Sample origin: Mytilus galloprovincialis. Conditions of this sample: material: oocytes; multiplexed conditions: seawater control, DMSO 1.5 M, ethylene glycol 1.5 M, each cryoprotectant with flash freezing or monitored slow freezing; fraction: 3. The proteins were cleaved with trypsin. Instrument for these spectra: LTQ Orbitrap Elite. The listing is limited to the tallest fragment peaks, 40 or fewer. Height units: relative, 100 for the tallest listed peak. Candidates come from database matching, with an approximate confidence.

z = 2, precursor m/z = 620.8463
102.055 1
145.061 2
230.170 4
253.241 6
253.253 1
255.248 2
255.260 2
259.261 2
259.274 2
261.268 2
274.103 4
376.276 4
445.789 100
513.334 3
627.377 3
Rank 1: SGELNINHK(tmt)
Confidence: 90%
Close rivals: none
Explained intensity: 15%
Bond coverage: 5 of 8
Precursor neutral mass: 1239.678 Da
Order not fixed by the main ion series: S1-G2, L4-I6
Annotation: 102.055 [immonium E], 145.061 [b2], 230.170 [whole tag], 274.103 [b3], 376.276 [y1], 513.334 [y2], 627.377 [y3]